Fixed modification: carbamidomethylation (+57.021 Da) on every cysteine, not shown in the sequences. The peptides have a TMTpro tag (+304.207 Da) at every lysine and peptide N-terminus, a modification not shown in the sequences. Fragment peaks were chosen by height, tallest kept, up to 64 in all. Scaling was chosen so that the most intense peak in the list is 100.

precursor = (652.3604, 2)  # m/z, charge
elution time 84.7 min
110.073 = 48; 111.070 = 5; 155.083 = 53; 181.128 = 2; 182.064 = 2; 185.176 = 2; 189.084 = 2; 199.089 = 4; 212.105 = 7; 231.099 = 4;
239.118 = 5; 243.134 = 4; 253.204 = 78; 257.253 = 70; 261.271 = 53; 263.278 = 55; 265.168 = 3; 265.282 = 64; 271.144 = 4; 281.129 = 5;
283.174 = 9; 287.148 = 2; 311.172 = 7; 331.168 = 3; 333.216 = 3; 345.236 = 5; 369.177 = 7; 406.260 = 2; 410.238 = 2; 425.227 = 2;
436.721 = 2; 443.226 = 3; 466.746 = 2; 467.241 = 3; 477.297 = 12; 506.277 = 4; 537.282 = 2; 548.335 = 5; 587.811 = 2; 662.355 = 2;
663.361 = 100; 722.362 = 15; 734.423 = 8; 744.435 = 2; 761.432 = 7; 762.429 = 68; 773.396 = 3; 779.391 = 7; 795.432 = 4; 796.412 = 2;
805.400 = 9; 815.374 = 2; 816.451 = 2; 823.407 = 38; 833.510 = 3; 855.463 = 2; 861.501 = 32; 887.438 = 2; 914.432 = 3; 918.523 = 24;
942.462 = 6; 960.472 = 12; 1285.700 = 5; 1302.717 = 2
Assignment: TAADVVGPGVN
Est. probability: 0.99
Formula: C50[13C]7H95N13[15N]2O19; Calculated monoisotopic mass: 1302.7104 Da; Precursor error: -3.2 ppm; Matched intensity: 29%; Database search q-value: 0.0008; Termini: one end was not made by the enzyme
Matched peaks:
* 443.226 = y5
* 406.260 = b1
* 477.297 = b2
* 548.335 = b3
* 663.361 = b4
* 762.429 = b5
* 861.501 = b6
* 918.523 = b7
* 369.177 = y4-NH3
* 311.172 = VGPG internal

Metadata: Organism: Cricetulus griseus. Conditions of this sample: run type: fraction series; strain: CHO-K1 GS; material: cells; extract: tryptic peptides, high pH reversed-phase fraction; fraction: fraction 1. Proteins were proteolysed with trypsin. The peptides were measured on timsTOF Pro.